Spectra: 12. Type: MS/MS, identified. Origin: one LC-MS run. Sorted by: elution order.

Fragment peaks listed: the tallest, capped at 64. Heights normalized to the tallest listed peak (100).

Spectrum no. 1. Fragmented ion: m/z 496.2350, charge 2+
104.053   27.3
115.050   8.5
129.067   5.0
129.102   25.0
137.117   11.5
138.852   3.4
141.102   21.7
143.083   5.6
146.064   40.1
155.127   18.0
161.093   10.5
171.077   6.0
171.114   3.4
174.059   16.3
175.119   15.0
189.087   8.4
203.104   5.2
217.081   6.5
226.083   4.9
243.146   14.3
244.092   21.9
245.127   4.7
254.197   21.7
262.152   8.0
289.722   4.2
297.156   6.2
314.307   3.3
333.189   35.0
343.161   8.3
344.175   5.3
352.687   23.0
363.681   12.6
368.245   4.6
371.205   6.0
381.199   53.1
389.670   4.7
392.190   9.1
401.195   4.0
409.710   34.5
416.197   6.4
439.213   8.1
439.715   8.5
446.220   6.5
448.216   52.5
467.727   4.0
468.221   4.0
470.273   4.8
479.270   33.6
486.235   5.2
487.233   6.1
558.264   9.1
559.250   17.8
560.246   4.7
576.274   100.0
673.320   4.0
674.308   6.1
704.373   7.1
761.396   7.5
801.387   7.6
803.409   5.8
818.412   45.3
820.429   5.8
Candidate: (ac)-MK(gg)QDASR
Estimated probability: 99%
Species: Homo sapiens
Peak labels:
104.053: immonium M
146.064: a1
174.059: b1
175.119: y1
244.092: int QD
245.127: y2-NH3
262.152: y2
333.189: y3
371.205: int K(gg)Q
401.195: y6-NH3++
409.710: y6++
416.197: b2
448.216: y4
486.235: int K(gg)QD
487.233: precursor-H2O++
558.264: y5-H2O
559.250: y5-NH3
576.274: y5
801.387: y6-NH3
818.412: y6

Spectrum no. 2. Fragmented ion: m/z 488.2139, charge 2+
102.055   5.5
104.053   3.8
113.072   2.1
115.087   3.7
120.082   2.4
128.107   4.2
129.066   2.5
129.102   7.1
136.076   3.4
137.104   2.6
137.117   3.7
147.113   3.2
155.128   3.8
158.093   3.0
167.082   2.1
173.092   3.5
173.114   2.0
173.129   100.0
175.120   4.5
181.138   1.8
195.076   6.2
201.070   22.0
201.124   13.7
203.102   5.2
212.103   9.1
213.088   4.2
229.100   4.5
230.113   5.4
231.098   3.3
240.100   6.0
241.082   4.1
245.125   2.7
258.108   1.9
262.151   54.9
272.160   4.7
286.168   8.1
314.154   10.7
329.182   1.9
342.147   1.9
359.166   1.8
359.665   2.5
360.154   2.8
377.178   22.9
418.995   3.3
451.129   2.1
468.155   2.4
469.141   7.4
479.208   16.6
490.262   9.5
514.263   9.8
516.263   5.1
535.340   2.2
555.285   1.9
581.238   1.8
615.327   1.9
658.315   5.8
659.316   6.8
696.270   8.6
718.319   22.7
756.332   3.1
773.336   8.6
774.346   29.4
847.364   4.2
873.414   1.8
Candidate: QEC[+125.0477]LDSR
Estimated probability: 90%
Species: Homo sapiens
Peak labels:
102.055: immonium E
158.093: y1-NH3
175.120: y1
230.113: a2
240.100: b2-H2O
241.082: b2-NH3
245.125: y2-NH3
258.108: b2
262.151: y2
359.166: y3-H2O
359.665: y5++
360.154: y3-NH3
377.178: y3
468.155: b3-H2O
469.141: b3-NH3
479.208: precursor-H2O++
490.262: y4
581.238: b4-H2O
696.270: b5-H2O
718.319: y5
847.364: y6

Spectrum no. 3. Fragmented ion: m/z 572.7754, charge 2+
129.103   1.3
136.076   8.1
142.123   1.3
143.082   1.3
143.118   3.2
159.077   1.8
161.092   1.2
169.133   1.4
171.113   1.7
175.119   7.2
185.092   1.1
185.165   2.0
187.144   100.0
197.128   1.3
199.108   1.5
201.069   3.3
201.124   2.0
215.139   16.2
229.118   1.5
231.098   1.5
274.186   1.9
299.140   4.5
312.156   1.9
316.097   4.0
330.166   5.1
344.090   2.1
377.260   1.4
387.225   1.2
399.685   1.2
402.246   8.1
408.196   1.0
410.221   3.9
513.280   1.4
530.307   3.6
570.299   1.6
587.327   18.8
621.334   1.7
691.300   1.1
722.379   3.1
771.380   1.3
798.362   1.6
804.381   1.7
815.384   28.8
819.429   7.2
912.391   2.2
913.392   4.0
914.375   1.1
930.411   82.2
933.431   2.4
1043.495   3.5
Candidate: TLDC[+125.0477]GQGAVR
Estimated probability: 90%
Species: Homo sapiens
Peak labels:
143.118: int AV-CO
171.113: int AV
175.119: y1
187.144: a2
197.128: b2-H2O
201.124: int LD-CO
215.139: b2
229.118: int LD
274.186: y2
312.156: b3-H2O
316.097: int DC[+125.0477]-CO
330.166: b3
344.090: int DC[+125.0477]
399.685: y7-NH3++
402.246: y4
408.196: y7++
513.280: y5-NH3
530.307: y5
570.299: y6-NH3
587.327: y6
798.362: y7-NH3
815.384: y7
913.392: y8-NH3
930.411: y8
1043.495: y9

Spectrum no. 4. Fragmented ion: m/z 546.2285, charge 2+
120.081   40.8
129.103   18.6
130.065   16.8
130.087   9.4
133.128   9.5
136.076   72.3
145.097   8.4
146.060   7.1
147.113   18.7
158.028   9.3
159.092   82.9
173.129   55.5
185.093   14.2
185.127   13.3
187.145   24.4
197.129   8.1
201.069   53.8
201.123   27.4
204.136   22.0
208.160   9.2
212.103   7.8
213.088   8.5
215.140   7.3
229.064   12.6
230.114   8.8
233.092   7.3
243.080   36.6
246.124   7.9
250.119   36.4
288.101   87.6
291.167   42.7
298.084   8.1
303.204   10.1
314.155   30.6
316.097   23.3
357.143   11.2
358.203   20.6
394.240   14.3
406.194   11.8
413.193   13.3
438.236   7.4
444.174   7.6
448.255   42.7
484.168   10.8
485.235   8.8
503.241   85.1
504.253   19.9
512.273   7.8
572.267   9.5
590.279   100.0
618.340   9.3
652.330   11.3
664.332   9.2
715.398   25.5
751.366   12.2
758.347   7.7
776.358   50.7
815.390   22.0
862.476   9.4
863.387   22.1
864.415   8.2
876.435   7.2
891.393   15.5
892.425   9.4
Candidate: C[+125.0477]SWSPDGSK
Estimated probability: 90%
Species: Homo sapiens
Peak labels:
129.103: y1-H2O
130.087: y1-NH3
147.113: y1
159.092: immonium W
185.093: int SP
201.069: a1
213.088: int PD
288.101: a2
291.167: y3
298.084: b2-H2O
316.097: b2
357.143: int SPDG
406.194: y4
484.168: b3-H2O
485.235: y5-H2O
572.267: y6-H2O
590.279: y6
758.347: y7-H2O
776.358: y7
863.387: y8

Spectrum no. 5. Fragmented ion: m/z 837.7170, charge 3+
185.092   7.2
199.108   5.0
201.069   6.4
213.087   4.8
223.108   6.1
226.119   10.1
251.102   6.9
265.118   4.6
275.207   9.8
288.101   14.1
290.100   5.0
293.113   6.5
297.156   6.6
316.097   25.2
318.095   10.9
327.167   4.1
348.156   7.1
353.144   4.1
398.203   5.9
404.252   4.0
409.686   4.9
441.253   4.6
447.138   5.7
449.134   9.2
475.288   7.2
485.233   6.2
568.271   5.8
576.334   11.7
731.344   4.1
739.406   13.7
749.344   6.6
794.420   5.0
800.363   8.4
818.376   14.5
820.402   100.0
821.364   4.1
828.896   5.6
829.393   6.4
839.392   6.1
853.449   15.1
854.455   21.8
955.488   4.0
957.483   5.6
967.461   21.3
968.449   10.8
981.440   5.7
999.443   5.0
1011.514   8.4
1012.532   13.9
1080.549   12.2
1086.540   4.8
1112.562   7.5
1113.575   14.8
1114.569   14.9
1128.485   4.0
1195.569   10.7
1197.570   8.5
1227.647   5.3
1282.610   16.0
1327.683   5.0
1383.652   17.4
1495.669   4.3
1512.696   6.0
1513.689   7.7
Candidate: TPQASTYSYETSDLC[+125.0477]YTAEKK
Estimated probability: 90%
Species: Homo sapiens
Peak labels:
199.108: b2
275.207: y2
297.156: int PQA
327.167: b3
398.203: b4
404.252: y3
475.288: y4
485.233: b5
568.271: b6-H2O
576.334: y5
731.344: b7-H2O
739.406: y6
749.344: b7
818.376: b8-H2O
967.461: y7
981.440: b9-H2O
999.443: b9
1080.549: y8
1128.485: b10
1195.569: y9
1282.610: y10
1383.652: y11
1495.669: y12-NH3
1512.696: y12
1513.689: y12 13C

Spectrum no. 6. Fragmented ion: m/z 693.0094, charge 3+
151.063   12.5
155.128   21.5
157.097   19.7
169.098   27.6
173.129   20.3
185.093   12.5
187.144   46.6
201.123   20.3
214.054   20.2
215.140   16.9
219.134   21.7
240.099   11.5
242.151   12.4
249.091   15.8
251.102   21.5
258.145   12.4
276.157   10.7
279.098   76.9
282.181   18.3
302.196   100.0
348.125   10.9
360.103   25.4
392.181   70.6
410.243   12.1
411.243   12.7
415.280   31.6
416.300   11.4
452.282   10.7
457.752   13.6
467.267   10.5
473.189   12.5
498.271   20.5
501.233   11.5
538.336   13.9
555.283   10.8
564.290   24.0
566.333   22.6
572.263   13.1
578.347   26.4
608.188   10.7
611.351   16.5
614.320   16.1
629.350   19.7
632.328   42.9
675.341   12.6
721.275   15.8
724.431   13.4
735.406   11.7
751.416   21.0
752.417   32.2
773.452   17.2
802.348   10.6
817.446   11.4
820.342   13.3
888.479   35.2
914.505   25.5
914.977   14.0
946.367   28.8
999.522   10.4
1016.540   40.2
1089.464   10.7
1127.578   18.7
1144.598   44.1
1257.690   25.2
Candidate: TM(ox)DEDIVIQQDDEIRLK
Estimated probability: 99%
Species: Homo sapiens
Peak labels:
185.093: b2-CH4SO
249.091: b2
360.103: int DED
416.300: y3
473.189: int DEDI
564.290: y9-NH3++
608.188: b5
629.350: y10++
721.275: b6
773.452: y6
820.342: b7
888.479: y7
914.977: y15++
999.522: y8-NH3
1016.540: y8
1127.578: y9-NH3
1144.598: y9
1257.690: y10

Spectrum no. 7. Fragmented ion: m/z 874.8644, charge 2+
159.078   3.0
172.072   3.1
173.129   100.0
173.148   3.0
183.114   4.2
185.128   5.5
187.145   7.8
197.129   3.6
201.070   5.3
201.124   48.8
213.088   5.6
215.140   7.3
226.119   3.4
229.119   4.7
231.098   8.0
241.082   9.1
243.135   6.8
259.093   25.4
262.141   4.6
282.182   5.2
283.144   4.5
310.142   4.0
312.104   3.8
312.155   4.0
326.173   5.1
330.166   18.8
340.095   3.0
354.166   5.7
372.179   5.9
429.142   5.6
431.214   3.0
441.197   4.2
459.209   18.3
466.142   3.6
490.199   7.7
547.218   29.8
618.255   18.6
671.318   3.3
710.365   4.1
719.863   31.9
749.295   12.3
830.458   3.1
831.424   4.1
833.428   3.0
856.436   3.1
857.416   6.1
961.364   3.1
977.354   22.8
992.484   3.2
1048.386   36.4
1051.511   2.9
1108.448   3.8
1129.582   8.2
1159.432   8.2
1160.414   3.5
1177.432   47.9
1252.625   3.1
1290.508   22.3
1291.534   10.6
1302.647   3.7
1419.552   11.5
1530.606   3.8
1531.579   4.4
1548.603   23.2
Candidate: TVEEIEAC[+125.0477]MAGC[+125.0477]DK
Estimated probability: 90%
Species: Homo sapiens
Peak labels:
173.129: a2
183.114: b2-H2O
201.124: b2
215.140: int EI-CO
229.119: int VE
231.098: int EE-CO
241.082: int EE-H2O
243.135: int EI
259.093: int EE
262.141: y2
312.155: b3-H2O
330.166: b3
354.166: int EEI-H2O
372.179: int EEI
429.142: int EAC[+125.0477]
431.214: a4
441.197: b4-H2O
459.209: b4
490.199: y3
547.218: y4
618.255: y5
749.295: y6
977.354: y7
1048.386: y8
1159.432: y9-H2O
1160.414: y9-NH3
1177.432: y9
1290.508: y10
1419.552: y11
1531.579: y12-NH3
1548.603: y12

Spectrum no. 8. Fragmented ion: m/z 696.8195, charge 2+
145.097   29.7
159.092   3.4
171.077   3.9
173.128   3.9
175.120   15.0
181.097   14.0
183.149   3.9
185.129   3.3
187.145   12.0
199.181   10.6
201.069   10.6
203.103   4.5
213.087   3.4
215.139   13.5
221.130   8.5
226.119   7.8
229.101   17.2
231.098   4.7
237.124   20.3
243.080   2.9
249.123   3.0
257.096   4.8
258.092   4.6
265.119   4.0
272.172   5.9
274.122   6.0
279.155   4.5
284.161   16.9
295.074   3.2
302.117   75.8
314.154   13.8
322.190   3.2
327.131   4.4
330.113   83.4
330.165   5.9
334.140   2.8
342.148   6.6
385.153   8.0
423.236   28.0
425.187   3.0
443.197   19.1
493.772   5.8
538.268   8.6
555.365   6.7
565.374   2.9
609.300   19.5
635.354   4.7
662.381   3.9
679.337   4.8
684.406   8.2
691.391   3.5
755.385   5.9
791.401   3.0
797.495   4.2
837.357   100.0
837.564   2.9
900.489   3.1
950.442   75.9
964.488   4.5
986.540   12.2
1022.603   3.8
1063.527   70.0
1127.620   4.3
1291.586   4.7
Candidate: TC[+125.0477]LIC[+125.0477]ADTFR
Estimated probability: 90%
Species: Homo sapiens
Peak labels:
175.120: y1
221.130: int TF-CO
249.123: int TF
302.117: a2
314.154: int C[+125.0477]L-CO
322.190: y2
330.113: b2
342.148: int C[+125.0477]L
423.236: y3
425.187: b3-H2O
443.197: b3
538.268: y4
609.300: y5
837.357: y6
950.442: y7
1063.527: y8
1291.586: y9

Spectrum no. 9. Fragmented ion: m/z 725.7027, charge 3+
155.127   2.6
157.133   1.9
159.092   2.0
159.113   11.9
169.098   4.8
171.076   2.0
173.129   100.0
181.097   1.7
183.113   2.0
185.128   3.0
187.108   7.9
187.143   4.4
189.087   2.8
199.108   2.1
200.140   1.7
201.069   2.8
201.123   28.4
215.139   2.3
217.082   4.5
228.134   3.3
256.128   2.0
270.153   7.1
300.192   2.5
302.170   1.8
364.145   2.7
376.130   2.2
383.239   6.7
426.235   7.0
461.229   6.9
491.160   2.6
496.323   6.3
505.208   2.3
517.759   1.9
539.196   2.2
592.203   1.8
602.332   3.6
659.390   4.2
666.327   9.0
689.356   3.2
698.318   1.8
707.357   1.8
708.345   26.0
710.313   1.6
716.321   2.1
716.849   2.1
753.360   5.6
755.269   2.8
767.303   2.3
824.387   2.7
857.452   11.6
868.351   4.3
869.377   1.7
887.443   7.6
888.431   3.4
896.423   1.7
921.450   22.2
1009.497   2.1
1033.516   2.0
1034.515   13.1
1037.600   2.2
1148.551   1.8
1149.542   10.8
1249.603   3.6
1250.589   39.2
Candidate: SVLC[+125.0477]STPTINIPASPFM[+15.9949]QK
Estimated probability: 90%
Species: Homo sapiens
Peak labels:
159.113: a2
169.098: b2-H2O
187.108: b2
256.128: int PAS
300.192: b3
426.235: int PTIN
461.229: y8++
602.332: y5-CH4SO
666.327: y5
698.318: b6-H2O
716.321: b6
753.360: y6
857.452: y8-CH4SO
896.423: b8-H2O
921.450: y8
1009.497: b9-H2O

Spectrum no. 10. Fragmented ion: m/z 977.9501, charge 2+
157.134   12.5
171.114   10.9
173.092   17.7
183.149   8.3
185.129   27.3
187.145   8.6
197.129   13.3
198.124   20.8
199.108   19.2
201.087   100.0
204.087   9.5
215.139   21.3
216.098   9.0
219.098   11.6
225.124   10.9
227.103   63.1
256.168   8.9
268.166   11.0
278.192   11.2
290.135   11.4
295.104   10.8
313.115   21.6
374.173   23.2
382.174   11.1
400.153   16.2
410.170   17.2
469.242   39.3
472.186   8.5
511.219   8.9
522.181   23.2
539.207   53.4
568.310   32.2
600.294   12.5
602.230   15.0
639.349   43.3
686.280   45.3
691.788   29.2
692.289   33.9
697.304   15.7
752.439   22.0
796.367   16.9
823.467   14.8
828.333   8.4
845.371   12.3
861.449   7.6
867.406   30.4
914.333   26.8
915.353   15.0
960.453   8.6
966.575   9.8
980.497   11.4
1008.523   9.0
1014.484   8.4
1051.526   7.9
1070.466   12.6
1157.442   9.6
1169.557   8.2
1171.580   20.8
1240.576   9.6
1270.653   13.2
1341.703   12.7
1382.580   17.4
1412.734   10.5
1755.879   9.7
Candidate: [-17.0265]-QSNPEFC[+125.0477]PEK[+114.0429]VALAEA
Estimated probability: 90%
Species: Homo sapiens
Peak labels:
201.087: y2-H2O
219.098: y2
256.168: int ALA
290.135: y3
295.104: b3-H2O
313.115: b3
374.173: int PEF
382.174: a4
410.170: b4
469.242: int PEK[+114.0429]
522.181: b5-NH3
539.207: b5
568.310: int PEK[+114.0429]V
602.230: int PEFC[+125.0477]
639.349: int PEK[+114.0429]VA
686.280: b6
691.788: b10++
692.289: b10++ 13C
914.333: b7
1382.580: b10

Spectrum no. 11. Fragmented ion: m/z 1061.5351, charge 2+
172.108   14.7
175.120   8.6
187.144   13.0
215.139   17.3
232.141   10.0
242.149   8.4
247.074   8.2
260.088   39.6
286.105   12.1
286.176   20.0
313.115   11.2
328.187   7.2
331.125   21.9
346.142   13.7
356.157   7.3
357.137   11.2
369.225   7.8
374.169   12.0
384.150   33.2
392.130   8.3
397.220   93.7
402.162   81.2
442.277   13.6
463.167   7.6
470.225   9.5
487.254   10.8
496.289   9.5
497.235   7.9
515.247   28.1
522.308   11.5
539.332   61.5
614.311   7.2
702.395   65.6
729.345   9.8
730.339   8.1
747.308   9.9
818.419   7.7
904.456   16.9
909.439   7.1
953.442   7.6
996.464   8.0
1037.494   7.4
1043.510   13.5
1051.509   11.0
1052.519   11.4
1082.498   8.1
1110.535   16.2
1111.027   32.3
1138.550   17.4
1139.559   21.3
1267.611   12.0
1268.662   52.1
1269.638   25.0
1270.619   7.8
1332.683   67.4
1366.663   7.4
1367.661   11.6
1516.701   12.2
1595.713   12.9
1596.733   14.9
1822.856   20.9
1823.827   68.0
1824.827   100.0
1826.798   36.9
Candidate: TLAYC[+125.0477]IPVVQSLQAM[+15.9949]ESK
Estimated probability: 90%
Species: Homo sapiens
Peak labels:
187.144: a2
215.139: b2
286.176: b3
909.439: y8
1037.494: y9
1052.519: precursor-H2O++
1332.683: y12

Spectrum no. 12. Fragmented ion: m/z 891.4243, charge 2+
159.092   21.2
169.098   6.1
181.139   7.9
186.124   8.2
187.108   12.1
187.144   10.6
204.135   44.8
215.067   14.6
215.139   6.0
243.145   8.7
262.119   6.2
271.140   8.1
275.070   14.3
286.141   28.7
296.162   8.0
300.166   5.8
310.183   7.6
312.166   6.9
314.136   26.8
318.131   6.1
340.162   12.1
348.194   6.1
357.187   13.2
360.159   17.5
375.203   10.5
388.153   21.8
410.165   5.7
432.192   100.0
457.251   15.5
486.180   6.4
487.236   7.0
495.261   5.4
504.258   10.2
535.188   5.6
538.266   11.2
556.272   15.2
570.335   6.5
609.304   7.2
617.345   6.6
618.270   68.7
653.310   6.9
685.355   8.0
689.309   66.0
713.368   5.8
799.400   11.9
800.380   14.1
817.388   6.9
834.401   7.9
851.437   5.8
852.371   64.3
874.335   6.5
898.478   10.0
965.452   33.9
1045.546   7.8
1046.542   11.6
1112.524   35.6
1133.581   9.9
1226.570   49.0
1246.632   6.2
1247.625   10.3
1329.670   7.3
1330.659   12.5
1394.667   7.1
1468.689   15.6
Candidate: [+42.0106]-GDVK[+114.0429]NFLYAWC[+125.0477]GK
Estimated probability: 90%
Species: Homo sapiens
Peak labels:
159.092: immonium W
186.124: y2-H2O
187.108: y2-NH3
204.135: y2
215.067: b2
262.119: int NF
286.141: a3
314.136: b3
348.194: int LYA
357.187: int K[+114.0429]N
375.203: int NFL
432.192: y3
486.180: int AWC[+125.0477]
495.261: int FLYA
504.258: int K[+114.0429]NF
538.266: b4-H2O
556.272: b4
617.345: int K[+114.0429]NFL
618.270: y4
689.309: y5
817.388: b6
852.371: y6
965.452: y7
1112.524: y8
1226.570: y9

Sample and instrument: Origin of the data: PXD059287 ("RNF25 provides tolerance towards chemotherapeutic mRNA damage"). The sample derives from Homo sapiens. Experimental condition: strain: HAP1; material: cells; dose: 5 µM; time: 4 hours; extract: diGly (ubiquitin remnant) peptide enrichment. The peptides result from digestion with trypsin. Measured on Q Exactive Plus (HCD).